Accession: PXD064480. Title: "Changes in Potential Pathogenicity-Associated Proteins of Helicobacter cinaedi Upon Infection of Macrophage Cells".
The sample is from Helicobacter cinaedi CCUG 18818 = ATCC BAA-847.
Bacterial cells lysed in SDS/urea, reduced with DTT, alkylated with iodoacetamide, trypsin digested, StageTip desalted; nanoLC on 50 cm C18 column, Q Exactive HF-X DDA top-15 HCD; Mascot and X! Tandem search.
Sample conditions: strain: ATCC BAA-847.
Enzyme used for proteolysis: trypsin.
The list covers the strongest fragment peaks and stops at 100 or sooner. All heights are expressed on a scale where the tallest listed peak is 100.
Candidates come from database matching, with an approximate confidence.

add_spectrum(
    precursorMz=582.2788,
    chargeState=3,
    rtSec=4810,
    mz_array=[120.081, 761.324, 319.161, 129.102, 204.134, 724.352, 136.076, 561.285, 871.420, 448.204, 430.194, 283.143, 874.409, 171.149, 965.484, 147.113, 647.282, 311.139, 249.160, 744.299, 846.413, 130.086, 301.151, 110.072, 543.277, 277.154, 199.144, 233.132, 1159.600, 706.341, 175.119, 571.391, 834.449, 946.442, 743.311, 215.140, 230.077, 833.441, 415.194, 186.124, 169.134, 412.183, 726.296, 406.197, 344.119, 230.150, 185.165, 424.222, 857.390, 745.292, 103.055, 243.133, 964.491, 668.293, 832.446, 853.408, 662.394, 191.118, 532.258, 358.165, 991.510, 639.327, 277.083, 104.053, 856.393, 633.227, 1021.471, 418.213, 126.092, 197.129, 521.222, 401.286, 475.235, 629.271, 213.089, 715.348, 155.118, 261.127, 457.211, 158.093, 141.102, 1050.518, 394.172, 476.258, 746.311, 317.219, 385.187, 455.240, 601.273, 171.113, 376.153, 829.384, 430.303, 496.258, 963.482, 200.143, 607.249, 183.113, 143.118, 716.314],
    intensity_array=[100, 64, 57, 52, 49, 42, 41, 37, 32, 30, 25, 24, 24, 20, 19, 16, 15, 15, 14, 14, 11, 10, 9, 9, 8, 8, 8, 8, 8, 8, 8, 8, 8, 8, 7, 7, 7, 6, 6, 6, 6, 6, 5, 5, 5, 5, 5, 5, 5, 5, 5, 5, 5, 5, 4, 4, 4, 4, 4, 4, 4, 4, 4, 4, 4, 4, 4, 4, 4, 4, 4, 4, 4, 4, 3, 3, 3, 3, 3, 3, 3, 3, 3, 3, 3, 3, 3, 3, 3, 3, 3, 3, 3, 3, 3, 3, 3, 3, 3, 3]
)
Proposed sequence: KTGMGGDNIFYLEN(deam)GK
Estimated confidence: 99%
Mass error: +0.4 ppm
Intensity explained: 74%
Bond coverage: 13 of 15
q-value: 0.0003
Protein: Lipoprotein (HCBAA847_1590, A0AAI8QHH8)
Location: 185-200
Assigned peaks: 104.053 imm(M), 120.081 imm(F), 129.102 y1-H2O, 130.086 y1-NH3, 136.076 imm(Y), 147.113 y1, 186.124 y2-H2O, 204.134 y2, 215.140 internal LE-CO, 230.077 internal DN, 230.150 b2, 243.133 internal LE, 249.160 internal YL-CO, 277.154 internal YL, 283.143 internal FY-CO, 301.151 y3-H2O, 311.139 internal FY, 319.161 y3, 344.119 internal GGDN, 406.197 internal YLE, 418.213 b4, 424.222 internal IFY, 430.194 y4-H2O, 448.204 y4, 475.235 b5, 521.222 internal YLEN(deam), 532.258 b6, 543.277 y5-H2O, 561.285 y5, 629.271 b7-H2O, 647.282 b7, 706.341 y6-H2O, 724.352 y6, 743.311 b8-H2O, 744.299 b8-NH3, 761.324 b8, 846.413 a9, 853.408 y7-H2O, 856.393 b9-H2O, 857.390 b9-NH3, 871.420 y7, 874.409 b9, 1021.471 b10